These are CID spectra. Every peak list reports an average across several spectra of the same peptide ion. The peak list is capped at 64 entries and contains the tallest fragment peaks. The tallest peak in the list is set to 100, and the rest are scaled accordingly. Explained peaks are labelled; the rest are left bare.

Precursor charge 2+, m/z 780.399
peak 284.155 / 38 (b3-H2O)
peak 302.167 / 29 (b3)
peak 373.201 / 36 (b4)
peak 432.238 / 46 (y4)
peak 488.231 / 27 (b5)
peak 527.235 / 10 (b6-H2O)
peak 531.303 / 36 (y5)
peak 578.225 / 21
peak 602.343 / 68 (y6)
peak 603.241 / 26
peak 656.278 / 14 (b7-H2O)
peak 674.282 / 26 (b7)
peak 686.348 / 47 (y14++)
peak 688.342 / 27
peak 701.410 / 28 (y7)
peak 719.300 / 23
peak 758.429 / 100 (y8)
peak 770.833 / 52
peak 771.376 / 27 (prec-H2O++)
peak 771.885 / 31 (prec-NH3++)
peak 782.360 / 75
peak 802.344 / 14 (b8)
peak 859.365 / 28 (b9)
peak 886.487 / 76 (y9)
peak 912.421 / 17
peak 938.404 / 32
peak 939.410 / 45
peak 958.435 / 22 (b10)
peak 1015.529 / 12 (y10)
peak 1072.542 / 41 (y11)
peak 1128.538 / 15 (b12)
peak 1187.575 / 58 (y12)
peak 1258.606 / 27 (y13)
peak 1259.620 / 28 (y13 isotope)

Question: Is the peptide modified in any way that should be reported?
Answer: Negative.

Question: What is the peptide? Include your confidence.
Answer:
1. TSLADGEQGVAVDAVK, high, 99%

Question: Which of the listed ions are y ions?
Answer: y4, y5, y6, y7, y8, y9, y10, y11, y12, y13 and y14.

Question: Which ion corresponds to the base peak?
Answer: That's y8 at m/z 758.429, in other words the last 8 residues (GVAVDAVK), charge 1+.